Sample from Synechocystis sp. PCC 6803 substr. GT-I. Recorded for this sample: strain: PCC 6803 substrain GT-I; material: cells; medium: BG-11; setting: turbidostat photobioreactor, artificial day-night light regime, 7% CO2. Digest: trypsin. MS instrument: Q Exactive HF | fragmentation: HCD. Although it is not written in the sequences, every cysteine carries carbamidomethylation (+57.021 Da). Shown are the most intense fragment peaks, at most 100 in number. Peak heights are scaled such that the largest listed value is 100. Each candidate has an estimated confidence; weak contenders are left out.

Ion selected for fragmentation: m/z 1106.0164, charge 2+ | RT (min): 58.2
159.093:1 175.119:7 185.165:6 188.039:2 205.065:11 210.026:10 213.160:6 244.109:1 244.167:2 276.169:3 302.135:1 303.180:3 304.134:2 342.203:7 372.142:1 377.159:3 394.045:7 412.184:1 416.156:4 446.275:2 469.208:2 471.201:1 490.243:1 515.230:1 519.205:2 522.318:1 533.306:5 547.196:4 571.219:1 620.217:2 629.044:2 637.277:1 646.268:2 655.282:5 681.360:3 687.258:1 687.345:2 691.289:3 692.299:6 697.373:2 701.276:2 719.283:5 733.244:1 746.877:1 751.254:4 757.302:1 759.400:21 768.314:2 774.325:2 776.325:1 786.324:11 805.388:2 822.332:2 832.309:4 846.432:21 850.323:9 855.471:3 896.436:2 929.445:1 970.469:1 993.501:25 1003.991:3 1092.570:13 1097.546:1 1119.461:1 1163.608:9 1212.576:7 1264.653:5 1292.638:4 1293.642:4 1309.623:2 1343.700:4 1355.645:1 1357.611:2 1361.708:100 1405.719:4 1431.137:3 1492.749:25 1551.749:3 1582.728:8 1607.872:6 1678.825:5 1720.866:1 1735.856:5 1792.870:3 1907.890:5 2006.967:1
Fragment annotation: 159.09 immonium W, 175.12 y1, 205.07 b2, 244.11 int. GW, 276.17 y2, 304.13 b3, 412.18 b5-CH4SO, 416.16 int. N(+0.98)GGW, 446.28 y4, 469.21 b6-CH4SO, 533.31 y5, 655.28 b7-CH4SO, 681.36 y13 2+, 691.29 a7, 701.28 b7-H2O, 719.28 b7, 746.88 y14 2+, 759.40 y7, 786.32 b8-CH4SO, 822.33 a8, 832.31 b8-H2O, 846.43 y8, 850.32 b8, 993.50 y9, 1003.99 y19 2+, 1092.57 y10, 1119.46 b11, 1163.61 y11, 1264.65 y12, 1343.70 y13-H2O, 1361.71 y13, 1492.75 y14, 1678.83 y15, 1735.86 y16, 1792.87 y17, 1907.89 y18, 2006.97 y19
Leading candidate: GM(+15.99)VN(+0.98)GGWMPTAVFSPESGITR
Estimated probability: 99%
Mods: oxidation on M2 and deamidation on N4 | Elemental formula: C96H147N25O31S2 | Protein match: Perosamine synthetase (rfbE, P72893) | Residues: 280-300 | Residues whose order the peaks leave open: G1-M2, P15-E16, G18-I19